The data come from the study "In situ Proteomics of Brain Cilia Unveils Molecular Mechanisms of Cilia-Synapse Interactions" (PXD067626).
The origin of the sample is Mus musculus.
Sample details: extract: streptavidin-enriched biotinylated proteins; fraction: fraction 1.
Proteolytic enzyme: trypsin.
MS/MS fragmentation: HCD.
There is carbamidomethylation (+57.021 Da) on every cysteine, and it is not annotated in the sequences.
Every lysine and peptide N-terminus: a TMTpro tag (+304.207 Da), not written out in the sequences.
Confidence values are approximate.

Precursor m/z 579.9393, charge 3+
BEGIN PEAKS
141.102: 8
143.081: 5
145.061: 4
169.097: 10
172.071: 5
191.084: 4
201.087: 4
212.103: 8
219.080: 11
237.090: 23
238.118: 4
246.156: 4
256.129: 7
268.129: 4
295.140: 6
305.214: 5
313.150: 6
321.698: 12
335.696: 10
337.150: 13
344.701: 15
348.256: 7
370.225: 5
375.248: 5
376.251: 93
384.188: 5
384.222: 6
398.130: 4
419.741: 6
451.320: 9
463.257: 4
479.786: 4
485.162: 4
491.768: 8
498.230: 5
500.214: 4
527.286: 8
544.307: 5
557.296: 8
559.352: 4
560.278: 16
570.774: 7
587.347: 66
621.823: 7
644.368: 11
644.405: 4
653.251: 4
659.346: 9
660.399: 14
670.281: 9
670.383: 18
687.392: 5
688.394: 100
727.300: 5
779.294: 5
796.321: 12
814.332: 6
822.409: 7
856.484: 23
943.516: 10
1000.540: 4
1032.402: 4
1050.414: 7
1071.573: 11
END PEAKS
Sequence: APNTPASGANGDGSMS (99%)
Elemental formula: C63[13C]7H113N19[15N]2O28S; Precursor mass error: +0.0 ppm; Intensity explained: 64%; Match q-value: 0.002; Protein's organism: Achromobacter lyticus
Fragment annotation: 141.102 [internal PA-CO] | 145.061 [internal SG] | 169.097 [internal PA] | 172.071 [internal NG] | 212.103 [internal PN] | 219.080 [y2-H2O] | 237.090 [y2] | 238.118 [internal PAS-H2O] | 256.129 [internal PAS] | 295.140 [internal PNT-H2O] | 305.214 [intact tag] | 313.150 [internal PNT] | 348.256 [a1] | 376.251 [b1] | 384.188 [internal NTPA] | 498.230 [internal PASGAN] | 559.352 [a3] | 587.347 [b3] | 660.399 [a4] | 670.383 [b4-H2O] | 688.394 [b4] | 856.484 [b6] | 943.516 [b7] | 1000.540 [b8] | 1032.402 [y12-H2O] | 1050.414 [y12] | 1071.573 [b9]